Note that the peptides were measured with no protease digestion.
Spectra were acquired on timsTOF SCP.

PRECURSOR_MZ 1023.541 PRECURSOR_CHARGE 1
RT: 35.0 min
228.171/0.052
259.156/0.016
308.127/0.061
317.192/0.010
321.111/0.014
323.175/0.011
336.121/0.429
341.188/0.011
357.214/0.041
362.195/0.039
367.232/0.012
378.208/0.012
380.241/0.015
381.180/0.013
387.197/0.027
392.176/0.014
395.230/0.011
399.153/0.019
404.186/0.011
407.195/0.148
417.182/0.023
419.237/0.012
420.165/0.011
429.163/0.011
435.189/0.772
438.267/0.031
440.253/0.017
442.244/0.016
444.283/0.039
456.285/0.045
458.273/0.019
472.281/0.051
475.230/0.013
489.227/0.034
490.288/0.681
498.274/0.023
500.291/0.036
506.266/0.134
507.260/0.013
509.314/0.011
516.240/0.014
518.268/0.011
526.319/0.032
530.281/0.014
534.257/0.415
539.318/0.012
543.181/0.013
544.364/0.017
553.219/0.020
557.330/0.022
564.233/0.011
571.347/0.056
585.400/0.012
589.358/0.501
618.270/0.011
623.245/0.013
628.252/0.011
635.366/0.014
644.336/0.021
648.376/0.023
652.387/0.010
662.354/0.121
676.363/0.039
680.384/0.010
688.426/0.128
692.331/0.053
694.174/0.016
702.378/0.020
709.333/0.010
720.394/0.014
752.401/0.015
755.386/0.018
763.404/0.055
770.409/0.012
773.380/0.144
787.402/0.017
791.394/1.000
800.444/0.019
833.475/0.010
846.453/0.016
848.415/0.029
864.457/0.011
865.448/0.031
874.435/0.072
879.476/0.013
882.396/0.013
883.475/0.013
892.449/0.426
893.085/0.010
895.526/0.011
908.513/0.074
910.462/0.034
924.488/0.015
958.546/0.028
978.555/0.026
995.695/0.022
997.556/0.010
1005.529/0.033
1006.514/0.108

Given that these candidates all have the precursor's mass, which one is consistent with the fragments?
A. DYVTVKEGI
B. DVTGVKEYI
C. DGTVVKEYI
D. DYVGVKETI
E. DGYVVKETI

DGYVVKETI, choice E. Matched fragment ions of the b and y series: 2 for A, 2 for B, 2 for C, 9 for D and 11 for E.

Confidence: firm
Ion assignments: 228.171 -> internal-VK, 308.127 -> a(3), 336.121 -> b(3), 357.214 -> internal-VKE, 362.195 -> y(3), 407.195 -> a(4), 417.182 -> b(4)-H2O, 419.237 -> internal-GYVV, 435.189 -> b(4), 456.285 -> internal-VVKE, 472.281 -> y(4)-H2O, 490.288 -> y(4), 506.266 -> a(5), 534.257 -> b(5), 571.347 -> y(5)-H2O, 589.358 -> y(5), 644.336 -> b(6)-H2O, 662.354 -> b(6), 688.426 -> y(6), 763.404 -> a(7), 773.380 -> b(7)-H2O, 791.394 -> b(7), 833.475 -> y(7)-H2O, 864.457 -> a(8), 874.435 -> b(8)-H2O, 892.449 -> b(8), 908.513 -> y(8), 1005.529 -> p-H2O, 1006.514 -> p-NH3